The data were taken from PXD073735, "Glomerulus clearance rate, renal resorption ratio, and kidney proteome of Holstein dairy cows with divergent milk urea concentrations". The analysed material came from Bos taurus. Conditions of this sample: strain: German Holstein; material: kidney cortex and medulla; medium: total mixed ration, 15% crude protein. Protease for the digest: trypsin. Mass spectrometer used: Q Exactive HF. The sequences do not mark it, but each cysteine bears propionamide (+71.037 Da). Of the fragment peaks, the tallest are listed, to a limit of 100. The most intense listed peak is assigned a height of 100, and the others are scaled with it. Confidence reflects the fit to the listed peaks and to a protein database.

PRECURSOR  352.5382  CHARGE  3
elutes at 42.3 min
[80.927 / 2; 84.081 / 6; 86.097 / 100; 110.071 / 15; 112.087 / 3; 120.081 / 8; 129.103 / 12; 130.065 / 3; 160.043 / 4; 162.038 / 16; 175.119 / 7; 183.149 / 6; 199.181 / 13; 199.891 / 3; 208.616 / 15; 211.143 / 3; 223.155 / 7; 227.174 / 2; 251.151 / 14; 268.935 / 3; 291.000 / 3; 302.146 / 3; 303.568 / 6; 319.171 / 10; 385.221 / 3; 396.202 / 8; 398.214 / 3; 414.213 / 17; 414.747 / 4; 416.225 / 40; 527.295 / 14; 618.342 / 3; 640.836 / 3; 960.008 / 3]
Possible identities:
  HIYLLPSGR	0.99
Modifications: none
Theoretical neutral mass: 1054.5924 Da
Precursor mass error: +0.4 ppm
Share of listed intensity explained: 78%
Backbone bonds with an ion: 6 of 8
Organism: Bos taurus
Ion assignments:
m/z 86.097: Imm-L/I
m/z 110.071: Imm-H
m/z 112.087: Imm-R-NH3
m/z 175.119: y1
m/z 183.149: internal LP-CO
m/z 199.181: internal LL-CO
m/z 208.616: y4++
m/z 211.143: internal LP
m/z 223.155: a2
m/z 227.174: internal LL
m/z 251.151: b2
m/z 302.146: y3-NH3
m/z 319.171: y3
m/z 396.202: b3-H2O
m/z 398.214: y4-H2O
m/z 414.213: b3
m/z 416.225: y4
m/z 527.295: b4